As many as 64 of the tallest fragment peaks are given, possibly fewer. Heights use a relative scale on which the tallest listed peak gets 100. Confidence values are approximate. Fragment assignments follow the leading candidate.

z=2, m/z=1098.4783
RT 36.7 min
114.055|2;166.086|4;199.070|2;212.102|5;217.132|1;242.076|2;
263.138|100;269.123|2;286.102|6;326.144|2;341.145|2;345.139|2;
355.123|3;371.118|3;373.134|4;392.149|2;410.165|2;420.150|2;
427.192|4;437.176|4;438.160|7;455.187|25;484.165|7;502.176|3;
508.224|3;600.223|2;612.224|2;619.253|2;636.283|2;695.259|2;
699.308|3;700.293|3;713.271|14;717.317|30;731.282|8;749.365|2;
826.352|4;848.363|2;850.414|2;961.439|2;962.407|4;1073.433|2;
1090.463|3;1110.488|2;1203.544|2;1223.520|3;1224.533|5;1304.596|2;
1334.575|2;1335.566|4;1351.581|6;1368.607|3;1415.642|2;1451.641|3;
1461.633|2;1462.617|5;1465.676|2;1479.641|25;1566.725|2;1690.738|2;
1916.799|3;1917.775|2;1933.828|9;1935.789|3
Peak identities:
  114.06 b1
  166.09 y1
  212.10 int. PN
  263.14 y2
  269.12 int. PNG
  286.10 b3
  326.14 int. PNGG
  341.15 int. GGEP
  345.14 a4
  355.12 b4-H2O
  373.13 b4
  455.19 int. PNGGE
  484.17 b5-H2O
  502.18 b5
  508.22 int. QNHQ
  612.22 b6-H2O
  699.31 y7-H2O
  700.29 y7-NH3
  713.27 b7-H2O
  717.32 y7
  731.28 b7
  826.35 b8-H2O
  1110.49 y10
  1223.52 b11
  1224.53 y11
  1335.57 y12-NH3
  1351.58 b12
  1451.64 a13
  1461.63 b13-H2O
  1462.62 b13-NH3
  1465.68 y13
  1479.64 b13
  1566.73 y14
  1690.74 b15
  1916.80 b18-NH3
  1933.83 b18
ID: (+42.01)-AGDSEQTLQNHQQPNGGEPF
Confidence in the match: 99%
Monoisotopic mass: 2194.9516 Da
Precursor mass error: -4.3 ppm
Intensity explained: 82%
Bond coverage: 14 of 19
From protein: Uridine-cytidine kinase 2 (UCK2, Q9BZX2)
Measured neutral mass: 2194.942 Da
Stretches of unproven order: G2-D3, L8-Q9, P14-N15, G16-E18

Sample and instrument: The sample is from Homo sapiens. Method used for fragmentation: HCD.